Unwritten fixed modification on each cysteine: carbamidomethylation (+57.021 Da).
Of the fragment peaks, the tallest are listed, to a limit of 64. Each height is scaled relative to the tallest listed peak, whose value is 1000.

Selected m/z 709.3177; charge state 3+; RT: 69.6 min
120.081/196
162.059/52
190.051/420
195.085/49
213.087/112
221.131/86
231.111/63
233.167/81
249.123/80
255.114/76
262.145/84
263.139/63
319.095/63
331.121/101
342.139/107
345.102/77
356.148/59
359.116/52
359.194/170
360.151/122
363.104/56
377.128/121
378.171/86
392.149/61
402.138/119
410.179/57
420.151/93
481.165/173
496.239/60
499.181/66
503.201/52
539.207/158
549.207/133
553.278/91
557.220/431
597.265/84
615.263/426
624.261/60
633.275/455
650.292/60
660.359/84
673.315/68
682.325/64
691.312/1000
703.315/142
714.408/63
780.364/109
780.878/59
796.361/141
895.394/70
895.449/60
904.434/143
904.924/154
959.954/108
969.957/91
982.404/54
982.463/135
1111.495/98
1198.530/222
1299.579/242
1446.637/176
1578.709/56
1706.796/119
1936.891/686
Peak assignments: y2 +DK at 262.145; y3 +P at 359.194; y5 +GH at 553.278; y6 +E at 682.325; y7 +N at 796.361; y9 +SV at 982.463; y10 +E at 1111.495; y11 +S at 1198.530; y12 +T at 1299.579; y12^2+ at 650.292; y13 +F at 1446.637; y14^2+ +L at 780.364; y15 +F at 1706.796; y16^2+ +T at 904.434; y17 +E at 1936.891; b1 +(ac)-M(ox) at 190.051; b2 +E at 319.095; b3 +T at 420.151; y17-18^2+ at 959.954; b3-18 at 402.138; b4-18 at 549.207; a1 at 162.059; a3 at 392.149; p-18^3+ at 703.315; internal-GH at 195.085; internal-PD at 213.087; internal-TF-18 at 231.111; internal-TF at 249.123; immonium F at 120.081
Candidates, best first:
1. (ac)-M(ox)ETFLFTSESVNEGHPDK, 99%
PTMs: acetylation on the N-terminus and oxidation on M1 | Intensity explained: 46% | Bond coverage: 14 of 17 | Order not shown by the fragments: S10-V11, G14-H15, D17-K18

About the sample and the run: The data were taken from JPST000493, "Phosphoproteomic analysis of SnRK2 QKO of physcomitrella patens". Conditions of this sample: organism: Physcomitrella patens. The digesting enzyme was trypsin. The mass spectrometer was TripleTOF 5600.